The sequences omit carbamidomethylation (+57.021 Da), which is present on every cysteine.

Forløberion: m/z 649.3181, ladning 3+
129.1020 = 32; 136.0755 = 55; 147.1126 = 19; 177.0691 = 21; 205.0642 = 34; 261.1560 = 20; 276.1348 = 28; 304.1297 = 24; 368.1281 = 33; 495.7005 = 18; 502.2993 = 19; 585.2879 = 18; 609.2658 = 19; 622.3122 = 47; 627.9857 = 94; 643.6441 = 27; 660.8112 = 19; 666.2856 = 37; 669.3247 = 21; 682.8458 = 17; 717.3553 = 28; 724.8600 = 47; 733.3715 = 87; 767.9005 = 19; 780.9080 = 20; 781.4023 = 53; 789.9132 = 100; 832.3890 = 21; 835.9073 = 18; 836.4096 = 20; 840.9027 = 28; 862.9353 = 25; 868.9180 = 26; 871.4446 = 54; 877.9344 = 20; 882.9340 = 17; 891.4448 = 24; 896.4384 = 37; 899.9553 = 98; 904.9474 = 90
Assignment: M(ox)GYLTIEQINNILQNK plus a calcium ion in place of two protons (+37.947 Da), site not determined (0.90)
Neutral mass: 1944.932 Da
Fragment annotation: 129.10 [y1-H2O], 136.08 [imm Y], 147.11 [y1], 177.07 [a2], 205.06 [b2], 261.16 [y2], 304.13 [b3-CH4SO], 368.13 [b3], 502.30 [y4], 627.99 [parent-CH4SO³⁺], 643.64 [parent-NH3³⁺], 682.85 [y11²⁺], 724.86 [y12-NH3²⁺], 733.37 [y12²⁺], 780.91 [y13-H2O²⁺], 781.40 [y13-NH3²⁺], 789.91 [y13²⁺], 862.94 [y14-NH3²⁺], 871.44 [y14²⁺], 891.44 [y15-NH3²⁺], 899.96 [y15²⁺]

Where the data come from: Sample origin: Prevotella intermedia ATCC 25611 = DSM 20706. Recorded for this sample: strain: ATCC 25611; medium: brain-heart infusion and tryptic soy broth with hemin, vitamin K and cysteine; time: 24 h growth. Protein digestion was performed with trypsin. Instrument = Orbitrap Fusion Lumos.